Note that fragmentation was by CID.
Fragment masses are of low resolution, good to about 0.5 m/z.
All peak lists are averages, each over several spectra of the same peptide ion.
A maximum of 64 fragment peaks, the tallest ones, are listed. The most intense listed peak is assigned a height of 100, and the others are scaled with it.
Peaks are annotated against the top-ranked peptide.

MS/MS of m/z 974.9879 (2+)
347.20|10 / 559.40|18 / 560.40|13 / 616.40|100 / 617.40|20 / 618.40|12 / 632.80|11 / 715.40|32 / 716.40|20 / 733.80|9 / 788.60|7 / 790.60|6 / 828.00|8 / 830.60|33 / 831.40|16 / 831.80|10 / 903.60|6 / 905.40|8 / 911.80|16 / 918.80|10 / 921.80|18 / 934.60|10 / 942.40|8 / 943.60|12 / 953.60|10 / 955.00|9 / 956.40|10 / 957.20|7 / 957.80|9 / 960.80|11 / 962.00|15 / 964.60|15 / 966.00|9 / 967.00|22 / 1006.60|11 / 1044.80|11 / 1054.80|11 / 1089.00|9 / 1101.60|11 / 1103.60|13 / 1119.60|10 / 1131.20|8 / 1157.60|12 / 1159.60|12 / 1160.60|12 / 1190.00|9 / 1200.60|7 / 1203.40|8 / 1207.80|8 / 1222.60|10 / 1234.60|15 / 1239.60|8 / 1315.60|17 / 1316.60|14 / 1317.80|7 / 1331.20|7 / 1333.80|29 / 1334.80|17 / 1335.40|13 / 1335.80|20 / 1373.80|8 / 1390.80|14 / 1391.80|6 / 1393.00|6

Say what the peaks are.
m/z 347.20: y3
m/z 559.40: y5
m/z 560.40: b5
m/z 616.40: y6
m/z 617.40: y6 M+1
m/z 715.40: y7
m/z 788.60: y15++
m/z 790.60: b7
m/z 830.60: y8
m/z 831.40: y8 M+1
m/z 905.40: b8
m/z 918.80: y17++
m/z 943.60: y9
m/z 966.00: p-H2O++
m/z 1006.60: b9
m/z 1101.60: b10-H2O
m/z 1119.60: b10
m/z 1159.60: y11
m/z 1234.60: b11
m/z 1333.80: b12
m/z 1334.80: b12 M+1
m/z 1390.80: b13
m/z 1391.80: b13 M+1

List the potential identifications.
IFLADMVDTLDVGPDATR
Probability correct: 99%

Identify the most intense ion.
The peak at m/z 616.40 is the ion y6, which here means the last 6 residues (GPDATR), charge 1+.

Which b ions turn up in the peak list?
b5, b7, b8, b9, b10, b11, b12 and b13.